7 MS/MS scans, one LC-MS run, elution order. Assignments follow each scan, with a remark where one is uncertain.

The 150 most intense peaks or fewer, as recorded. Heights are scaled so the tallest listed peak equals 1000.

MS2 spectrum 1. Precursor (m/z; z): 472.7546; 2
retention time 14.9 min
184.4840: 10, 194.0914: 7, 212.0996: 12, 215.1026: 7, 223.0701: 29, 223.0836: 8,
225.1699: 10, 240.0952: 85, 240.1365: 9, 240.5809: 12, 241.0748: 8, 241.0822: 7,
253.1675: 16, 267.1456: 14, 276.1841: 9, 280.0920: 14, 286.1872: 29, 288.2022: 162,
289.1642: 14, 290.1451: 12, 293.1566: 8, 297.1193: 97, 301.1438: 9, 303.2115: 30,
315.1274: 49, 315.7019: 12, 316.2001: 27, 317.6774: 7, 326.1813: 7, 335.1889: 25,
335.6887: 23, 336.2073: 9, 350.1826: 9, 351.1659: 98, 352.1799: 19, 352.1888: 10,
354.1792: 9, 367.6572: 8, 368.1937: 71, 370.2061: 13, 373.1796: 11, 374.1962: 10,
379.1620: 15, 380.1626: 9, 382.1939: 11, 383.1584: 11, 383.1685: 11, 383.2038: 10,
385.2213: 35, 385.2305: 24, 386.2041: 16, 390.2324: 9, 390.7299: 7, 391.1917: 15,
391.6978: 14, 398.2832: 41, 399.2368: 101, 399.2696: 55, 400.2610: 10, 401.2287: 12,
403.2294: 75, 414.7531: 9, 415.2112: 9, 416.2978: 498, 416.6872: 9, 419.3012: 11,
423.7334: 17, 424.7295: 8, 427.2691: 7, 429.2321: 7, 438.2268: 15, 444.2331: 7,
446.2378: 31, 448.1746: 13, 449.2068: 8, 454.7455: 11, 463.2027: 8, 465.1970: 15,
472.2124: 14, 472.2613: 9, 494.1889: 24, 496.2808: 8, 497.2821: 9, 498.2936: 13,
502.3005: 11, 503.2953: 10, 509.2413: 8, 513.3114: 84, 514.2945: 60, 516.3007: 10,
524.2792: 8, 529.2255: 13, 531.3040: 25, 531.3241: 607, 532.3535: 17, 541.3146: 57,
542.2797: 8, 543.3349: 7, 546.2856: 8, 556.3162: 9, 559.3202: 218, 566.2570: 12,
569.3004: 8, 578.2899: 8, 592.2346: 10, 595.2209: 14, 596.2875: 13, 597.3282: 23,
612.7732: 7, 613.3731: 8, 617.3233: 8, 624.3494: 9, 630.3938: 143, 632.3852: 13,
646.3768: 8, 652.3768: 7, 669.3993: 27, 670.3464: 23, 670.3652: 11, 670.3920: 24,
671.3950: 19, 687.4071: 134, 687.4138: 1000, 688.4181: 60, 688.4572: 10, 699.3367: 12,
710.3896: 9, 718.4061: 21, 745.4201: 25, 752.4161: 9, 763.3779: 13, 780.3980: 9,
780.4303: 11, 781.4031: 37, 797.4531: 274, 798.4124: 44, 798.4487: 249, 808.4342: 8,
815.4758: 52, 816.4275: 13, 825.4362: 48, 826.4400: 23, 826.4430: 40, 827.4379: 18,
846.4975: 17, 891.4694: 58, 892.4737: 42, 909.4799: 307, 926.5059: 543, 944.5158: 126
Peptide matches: unknown
Seems to contain ions of: EQGVDLRK (2+, m/z 472.76): y2 303.21, b3 315.13, y3 416.30, b5 529.23, y4 531.32, y5 630.39, y6 687.41, b7 798.41, y7 815.48

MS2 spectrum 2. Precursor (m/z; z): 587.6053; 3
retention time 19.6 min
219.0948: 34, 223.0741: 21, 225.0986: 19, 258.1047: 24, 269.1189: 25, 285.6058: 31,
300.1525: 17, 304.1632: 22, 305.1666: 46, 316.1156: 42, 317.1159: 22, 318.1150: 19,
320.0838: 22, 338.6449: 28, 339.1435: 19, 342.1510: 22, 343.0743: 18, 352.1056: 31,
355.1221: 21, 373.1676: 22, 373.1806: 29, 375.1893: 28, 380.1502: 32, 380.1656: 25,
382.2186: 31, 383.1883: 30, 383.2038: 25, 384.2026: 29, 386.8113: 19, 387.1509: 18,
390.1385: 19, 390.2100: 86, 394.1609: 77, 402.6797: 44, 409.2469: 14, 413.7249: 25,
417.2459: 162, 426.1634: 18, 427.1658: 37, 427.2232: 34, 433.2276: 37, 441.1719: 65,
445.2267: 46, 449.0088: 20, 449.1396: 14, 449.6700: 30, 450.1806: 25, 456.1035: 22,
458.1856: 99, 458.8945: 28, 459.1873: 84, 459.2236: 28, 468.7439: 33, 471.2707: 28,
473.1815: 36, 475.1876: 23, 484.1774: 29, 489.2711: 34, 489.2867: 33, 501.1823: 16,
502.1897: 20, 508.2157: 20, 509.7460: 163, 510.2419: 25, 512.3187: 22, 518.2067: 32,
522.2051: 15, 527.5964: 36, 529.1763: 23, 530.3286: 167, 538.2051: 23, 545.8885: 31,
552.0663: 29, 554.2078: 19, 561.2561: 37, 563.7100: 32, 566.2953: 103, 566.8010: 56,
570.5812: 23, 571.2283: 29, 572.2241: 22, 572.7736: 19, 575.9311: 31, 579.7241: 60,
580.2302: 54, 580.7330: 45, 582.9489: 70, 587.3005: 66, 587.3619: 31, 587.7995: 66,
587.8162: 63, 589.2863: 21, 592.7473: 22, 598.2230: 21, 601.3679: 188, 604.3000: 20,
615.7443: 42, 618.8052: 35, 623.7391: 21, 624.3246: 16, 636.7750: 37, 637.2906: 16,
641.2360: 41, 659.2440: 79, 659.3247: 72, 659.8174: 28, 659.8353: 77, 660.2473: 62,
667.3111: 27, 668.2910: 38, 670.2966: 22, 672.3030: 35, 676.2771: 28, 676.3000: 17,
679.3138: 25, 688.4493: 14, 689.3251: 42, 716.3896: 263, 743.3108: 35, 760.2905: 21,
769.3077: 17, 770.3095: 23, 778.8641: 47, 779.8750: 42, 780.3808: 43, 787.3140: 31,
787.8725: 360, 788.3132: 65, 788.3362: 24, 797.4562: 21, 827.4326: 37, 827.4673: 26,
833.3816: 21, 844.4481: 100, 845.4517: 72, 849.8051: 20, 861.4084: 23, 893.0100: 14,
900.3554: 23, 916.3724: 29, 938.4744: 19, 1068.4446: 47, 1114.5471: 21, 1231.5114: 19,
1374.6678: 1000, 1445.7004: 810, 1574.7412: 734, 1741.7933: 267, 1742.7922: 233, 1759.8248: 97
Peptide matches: {"GEEAGGEIEREDVASGR": "99%"}
PTMs: none
Chemical formula: C69H113N23O31
Calculated mass: 1759.7973 Da
Explained intensity: 42%
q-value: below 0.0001
Organism: Caulobacter vibrioides
Labelled peaks:
316.12  b3
373.18  y4-NH3
387.15  b4
390.21  y4
426.16  b5-H2O
445.23  y8++
471.27  y5-H2O
489.27  y5
509.75  y9++
566.30  y10++
566.80  y10++ isotope
604.30  y6
636.78  b12++
659.32  y12++
679.31  y13-NH3++
743.31  b8
778.86  y15-H2O++
787.87  y15++
1114.55  y10-NH3
1374.67  y13
1445.70  y14
1574.74  y15

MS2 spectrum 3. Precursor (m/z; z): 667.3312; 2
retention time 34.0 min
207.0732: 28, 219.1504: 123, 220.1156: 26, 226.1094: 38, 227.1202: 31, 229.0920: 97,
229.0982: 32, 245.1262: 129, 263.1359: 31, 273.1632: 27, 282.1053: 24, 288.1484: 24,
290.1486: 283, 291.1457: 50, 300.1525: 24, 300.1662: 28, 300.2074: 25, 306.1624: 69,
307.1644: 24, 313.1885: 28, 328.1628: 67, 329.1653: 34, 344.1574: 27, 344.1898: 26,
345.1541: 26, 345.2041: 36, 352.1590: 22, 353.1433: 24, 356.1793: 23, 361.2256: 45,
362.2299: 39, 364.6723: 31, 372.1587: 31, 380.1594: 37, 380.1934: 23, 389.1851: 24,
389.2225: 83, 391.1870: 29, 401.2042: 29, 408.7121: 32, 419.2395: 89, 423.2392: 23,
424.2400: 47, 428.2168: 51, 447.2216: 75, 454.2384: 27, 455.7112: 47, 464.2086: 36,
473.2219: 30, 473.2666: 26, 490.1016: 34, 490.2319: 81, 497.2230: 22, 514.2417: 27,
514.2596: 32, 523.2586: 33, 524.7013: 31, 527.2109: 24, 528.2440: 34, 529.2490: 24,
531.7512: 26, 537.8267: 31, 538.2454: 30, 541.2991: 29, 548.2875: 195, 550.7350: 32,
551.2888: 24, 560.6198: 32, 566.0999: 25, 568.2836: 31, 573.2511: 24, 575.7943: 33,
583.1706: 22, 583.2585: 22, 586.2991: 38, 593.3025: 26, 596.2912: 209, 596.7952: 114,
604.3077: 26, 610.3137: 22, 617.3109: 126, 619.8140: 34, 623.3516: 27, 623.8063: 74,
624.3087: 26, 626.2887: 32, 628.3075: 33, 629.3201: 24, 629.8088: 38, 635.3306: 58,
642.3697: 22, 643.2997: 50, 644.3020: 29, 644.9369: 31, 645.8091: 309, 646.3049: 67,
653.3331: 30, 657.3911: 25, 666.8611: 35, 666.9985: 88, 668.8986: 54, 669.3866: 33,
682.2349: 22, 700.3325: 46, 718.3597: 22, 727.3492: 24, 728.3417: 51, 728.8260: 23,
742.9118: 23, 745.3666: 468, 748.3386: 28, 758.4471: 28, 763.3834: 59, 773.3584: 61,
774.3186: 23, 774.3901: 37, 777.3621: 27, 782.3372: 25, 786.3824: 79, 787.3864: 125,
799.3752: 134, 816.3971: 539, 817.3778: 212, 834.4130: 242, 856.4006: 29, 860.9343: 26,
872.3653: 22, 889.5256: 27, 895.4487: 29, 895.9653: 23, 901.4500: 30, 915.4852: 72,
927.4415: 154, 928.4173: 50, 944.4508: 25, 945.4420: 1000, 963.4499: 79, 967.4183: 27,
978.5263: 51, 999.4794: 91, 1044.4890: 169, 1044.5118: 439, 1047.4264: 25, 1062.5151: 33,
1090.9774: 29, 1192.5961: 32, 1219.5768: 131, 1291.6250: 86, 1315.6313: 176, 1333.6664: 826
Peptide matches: not identified

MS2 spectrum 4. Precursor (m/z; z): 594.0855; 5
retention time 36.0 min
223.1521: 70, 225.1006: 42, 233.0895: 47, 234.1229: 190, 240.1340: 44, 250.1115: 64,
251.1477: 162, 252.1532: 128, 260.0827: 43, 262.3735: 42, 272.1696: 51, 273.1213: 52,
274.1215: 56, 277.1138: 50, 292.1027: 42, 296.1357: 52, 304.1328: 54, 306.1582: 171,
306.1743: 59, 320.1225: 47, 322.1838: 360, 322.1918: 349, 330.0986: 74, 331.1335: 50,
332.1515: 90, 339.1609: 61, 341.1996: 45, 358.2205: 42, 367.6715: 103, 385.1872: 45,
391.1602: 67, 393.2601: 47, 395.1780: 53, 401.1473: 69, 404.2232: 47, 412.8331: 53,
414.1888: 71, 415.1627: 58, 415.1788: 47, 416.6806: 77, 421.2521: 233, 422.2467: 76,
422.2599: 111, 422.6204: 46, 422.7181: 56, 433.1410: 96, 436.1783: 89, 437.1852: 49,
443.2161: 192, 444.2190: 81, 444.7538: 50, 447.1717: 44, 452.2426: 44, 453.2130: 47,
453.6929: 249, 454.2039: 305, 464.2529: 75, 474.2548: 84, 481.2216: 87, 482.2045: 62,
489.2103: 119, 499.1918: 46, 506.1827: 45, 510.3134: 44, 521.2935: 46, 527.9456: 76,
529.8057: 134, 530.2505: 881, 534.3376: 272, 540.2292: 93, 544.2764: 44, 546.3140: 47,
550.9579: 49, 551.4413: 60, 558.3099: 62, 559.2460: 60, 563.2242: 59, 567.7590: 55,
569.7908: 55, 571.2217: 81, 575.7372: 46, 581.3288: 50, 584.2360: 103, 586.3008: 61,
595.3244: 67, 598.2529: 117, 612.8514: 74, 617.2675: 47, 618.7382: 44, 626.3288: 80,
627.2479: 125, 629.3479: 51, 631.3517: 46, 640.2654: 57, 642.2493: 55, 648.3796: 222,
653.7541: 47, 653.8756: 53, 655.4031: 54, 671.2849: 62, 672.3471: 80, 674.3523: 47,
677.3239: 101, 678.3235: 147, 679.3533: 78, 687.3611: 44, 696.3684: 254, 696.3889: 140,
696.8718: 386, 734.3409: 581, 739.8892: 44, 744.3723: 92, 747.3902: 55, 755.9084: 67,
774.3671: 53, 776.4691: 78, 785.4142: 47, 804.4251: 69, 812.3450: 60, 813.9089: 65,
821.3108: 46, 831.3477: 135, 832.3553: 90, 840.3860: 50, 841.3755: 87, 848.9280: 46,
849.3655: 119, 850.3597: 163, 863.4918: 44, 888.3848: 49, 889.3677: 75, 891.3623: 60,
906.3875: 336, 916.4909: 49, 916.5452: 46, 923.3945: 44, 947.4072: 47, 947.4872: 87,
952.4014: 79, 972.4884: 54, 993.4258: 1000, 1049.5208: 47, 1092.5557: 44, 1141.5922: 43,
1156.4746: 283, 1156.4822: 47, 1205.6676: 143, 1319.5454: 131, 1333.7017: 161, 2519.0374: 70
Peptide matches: {"LHAVINKPGQFEGFSANYSGDGFSHMR": "99%"}
PTMs: none
Chemical formula: C132H192N38O39S
Calculated mass: 2965.3930 Da
Explained intensity: 51%
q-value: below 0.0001
Organism: Caulobacter vibrioides
Labelled peaks:
223.15  a2
251.15  b2
306.16  y2
320.12  internal DGF
322.18  b3
339.16  y5++
367.67  y6++
393.26  a4
416.68  y7-NH3++
421.25  b4
422.26  b4 isotope
436.18  internal SANY
437.19  internal SANY isotope
443.22  y3
444.22  y3 isotope
453.69  y8++
521.29  b10-NH3++
529.81  b10++
530.25  y4
534.34  b5
559.25  internal PGQFE
627.25  y11-NH3++
631.35  b6-NH3
648.38  b6
671.28  y12++
677.32  y5
687.36  b13-H2O++
696.37  b13++
696.87  b13++ isotope
734.34  y6
776.47  b7
804.43  b15-H2O++
831.35  y7-H2O
832.36  y7-H2O isotope
848.93  b16++
849.37  y7
888.38  y8-H2O
889.37  y8-NH3
906.39  y8
993.43  y9
1156.47  y10
1205.67  b11

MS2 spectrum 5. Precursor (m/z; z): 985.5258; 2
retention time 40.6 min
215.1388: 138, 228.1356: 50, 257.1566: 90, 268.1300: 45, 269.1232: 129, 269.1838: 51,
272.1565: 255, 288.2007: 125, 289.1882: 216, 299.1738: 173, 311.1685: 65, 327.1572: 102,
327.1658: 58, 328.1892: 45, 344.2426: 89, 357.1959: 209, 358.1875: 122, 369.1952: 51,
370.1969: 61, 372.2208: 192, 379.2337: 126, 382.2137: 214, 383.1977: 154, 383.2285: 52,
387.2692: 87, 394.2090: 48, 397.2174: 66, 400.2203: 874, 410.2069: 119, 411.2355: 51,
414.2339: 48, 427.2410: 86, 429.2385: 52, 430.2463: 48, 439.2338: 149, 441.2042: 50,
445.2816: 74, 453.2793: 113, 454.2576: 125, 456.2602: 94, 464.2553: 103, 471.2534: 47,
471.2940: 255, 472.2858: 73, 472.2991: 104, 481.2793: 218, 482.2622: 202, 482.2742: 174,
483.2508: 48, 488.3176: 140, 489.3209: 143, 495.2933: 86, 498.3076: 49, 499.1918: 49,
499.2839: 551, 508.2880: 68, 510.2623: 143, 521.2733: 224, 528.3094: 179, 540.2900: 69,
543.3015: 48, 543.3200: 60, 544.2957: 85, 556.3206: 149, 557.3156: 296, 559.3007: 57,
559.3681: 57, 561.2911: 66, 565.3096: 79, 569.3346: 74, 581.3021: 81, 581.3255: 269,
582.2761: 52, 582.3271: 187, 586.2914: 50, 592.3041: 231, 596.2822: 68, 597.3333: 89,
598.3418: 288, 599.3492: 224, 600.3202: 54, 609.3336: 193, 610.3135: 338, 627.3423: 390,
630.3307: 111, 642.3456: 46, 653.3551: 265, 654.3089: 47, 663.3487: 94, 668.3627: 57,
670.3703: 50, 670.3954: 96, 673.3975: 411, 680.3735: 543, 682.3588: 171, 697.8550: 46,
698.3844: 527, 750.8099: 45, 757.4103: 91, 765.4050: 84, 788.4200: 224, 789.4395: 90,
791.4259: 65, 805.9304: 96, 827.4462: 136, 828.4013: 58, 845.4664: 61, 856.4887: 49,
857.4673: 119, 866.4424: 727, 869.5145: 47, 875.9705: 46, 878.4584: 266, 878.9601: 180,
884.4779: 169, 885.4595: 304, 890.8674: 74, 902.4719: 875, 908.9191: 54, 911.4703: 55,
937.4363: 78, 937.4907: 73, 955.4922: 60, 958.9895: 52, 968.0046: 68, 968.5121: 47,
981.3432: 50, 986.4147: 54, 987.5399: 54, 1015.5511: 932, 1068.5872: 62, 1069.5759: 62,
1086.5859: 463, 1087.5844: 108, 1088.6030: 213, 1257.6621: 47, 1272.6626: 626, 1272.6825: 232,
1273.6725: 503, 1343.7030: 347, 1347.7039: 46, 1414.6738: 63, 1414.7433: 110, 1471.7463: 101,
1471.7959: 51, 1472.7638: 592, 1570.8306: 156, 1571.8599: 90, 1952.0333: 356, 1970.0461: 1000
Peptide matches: no peptide assigned

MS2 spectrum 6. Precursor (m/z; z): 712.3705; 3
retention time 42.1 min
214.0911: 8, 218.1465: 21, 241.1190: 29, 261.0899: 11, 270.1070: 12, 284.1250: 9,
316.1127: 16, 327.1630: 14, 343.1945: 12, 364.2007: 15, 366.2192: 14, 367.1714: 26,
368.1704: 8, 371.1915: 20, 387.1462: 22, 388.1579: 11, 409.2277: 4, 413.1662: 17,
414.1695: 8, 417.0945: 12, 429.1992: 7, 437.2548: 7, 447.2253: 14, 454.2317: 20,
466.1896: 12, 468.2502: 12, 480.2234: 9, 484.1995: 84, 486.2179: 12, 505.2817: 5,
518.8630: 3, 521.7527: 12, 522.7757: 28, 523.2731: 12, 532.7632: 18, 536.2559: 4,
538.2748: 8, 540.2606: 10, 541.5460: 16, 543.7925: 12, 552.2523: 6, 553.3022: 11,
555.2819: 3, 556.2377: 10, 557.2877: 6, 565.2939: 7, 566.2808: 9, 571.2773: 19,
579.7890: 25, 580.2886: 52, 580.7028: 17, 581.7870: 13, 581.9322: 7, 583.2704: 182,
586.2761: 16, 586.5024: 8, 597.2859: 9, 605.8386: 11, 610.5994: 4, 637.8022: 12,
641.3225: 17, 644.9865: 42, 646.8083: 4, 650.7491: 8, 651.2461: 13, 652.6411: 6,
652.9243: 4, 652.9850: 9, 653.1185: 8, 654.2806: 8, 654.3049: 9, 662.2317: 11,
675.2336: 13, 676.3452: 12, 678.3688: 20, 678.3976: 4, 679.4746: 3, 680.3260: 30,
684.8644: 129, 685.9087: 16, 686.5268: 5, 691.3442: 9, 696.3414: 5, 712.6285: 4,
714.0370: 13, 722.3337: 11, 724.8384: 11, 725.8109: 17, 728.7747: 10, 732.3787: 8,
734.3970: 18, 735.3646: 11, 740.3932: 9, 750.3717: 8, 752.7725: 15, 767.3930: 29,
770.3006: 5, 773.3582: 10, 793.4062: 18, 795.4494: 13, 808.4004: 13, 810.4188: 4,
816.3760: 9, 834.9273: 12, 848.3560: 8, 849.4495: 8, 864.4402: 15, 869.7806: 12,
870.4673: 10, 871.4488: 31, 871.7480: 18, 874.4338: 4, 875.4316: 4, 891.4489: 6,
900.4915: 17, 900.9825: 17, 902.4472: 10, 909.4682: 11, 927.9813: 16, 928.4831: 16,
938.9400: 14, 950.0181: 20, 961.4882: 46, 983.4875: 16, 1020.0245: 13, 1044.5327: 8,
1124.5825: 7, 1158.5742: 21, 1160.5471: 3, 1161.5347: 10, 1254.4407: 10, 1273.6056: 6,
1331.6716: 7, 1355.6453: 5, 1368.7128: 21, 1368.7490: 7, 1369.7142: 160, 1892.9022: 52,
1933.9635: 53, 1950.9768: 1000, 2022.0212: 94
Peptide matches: no peptide assigned

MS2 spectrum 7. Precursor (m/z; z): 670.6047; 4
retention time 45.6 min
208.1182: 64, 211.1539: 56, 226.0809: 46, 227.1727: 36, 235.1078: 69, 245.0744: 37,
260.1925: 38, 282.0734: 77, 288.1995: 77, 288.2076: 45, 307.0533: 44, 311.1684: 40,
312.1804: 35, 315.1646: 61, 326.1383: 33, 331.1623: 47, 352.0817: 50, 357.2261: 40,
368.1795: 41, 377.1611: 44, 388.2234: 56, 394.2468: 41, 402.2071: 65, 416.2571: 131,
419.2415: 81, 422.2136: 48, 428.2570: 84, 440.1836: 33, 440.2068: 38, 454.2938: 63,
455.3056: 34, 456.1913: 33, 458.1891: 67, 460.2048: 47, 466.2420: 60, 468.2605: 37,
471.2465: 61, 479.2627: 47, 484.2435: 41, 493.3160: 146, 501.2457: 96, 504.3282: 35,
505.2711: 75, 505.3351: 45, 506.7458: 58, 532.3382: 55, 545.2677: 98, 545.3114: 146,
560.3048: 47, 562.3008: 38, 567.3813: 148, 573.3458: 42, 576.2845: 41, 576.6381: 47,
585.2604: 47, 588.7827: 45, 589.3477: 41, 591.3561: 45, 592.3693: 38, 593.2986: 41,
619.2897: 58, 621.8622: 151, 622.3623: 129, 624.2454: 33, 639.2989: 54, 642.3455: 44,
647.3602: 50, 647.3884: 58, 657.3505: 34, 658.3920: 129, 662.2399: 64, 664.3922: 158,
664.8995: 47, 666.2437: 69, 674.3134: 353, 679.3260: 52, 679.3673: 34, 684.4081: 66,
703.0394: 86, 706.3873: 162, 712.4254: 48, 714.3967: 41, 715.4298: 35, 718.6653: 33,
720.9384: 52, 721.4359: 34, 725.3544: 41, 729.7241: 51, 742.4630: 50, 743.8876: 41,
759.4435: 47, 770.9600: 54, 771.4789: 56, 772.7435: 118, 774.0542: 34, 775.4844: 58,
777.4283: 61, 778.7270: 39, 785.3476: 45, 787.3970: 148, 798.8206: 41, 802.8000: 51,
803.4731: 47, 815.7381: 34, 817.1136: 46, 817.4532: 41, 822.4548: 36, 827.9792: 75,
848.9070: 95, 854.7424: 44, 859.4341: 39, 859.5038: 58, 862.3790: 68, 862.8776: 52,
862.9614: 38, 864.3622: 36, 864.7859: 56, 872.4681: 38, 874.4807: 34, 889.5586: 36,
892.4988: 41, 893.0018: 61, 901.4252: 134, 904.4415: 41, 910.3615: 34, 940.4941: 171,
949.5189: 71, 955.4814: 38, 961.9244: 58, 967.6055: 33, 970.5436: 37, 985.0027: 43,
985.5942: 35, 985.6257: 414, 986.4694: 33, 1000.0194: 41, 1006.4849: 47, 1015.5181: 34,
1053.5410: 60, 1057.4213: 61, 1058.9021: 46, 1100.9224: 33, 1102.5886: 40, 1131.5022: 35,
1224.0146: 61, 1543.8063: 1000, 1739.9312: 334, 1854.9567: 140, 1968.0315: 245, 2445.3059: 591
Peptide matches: {"SFIQVHLDPVGEDRVESLLEQIR": "99%"}
PTMs: none
Chemical formula: C118H191N33O38
Calculated mass: 2678.4028 Da
Explained intensity: 32%
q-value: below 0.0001
Organism: Caulobacter vibrioides
Labelled peaks:
235.11  b2
288.20  y2
416.26  y3
545.31  y4
560.30  b10-NH3++
621.86  y10++
622.36  y10++ isotope
658.39  y5
679.37  y11++
743.89  y12++
771.48  y6
864.79  y22+++
940.49  b8
1102.59  y19++
1543.81  y13
1739.93  y15
1854.96  y16
1968.03  y17
2445.31  y21

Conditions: The sample was sourced from Caulobacter vibrioides NA1000. Recorded for this sample: strain: NA1000; material: whole cells. The protease used was trypsin. Acquired on timsTOF Pro.